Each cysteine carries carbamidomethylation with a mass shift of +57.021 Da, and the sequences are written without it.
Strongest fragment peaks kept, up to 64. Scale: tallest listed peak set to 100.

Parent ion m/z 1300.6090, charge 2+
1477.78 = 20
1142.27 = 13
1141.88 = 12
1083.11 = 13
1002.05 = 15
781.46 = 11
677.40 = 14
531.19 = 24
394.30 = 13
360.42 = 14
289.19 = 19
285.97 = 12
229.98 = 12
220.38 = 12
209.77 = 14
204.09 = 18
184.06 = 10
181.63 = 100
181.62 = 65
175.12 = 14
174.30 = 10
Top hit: (+42.01)-MEGNGSIDMFSEVIENQFLQAAK (0.60)
Ions assigned: 289.19: y3 | 531.19: b5 | 677.40: y6

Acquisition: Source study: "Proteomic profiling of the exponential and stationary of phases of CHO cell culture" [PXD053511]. Origin (species): Cricetulus griseus. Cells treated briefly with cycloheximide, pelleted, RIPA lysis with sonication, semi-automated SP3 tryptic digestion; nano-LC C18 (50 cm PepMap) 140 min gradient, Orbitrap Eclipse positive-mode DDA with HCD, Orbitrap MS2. Sample conditions: strain: CHO-K1GS (non-antibody producing); material: cell pellet; medium: CD FortiCHO with 4 mM L-glutamine; treatment: cycloheximide before harvest; dose: 100 µg/ml for 5 min; time: 96 h (exponential phase). Proteins were cut into peptides with trypsin. Instrument = Orbitrap Eclipse; fragmentation = HCD.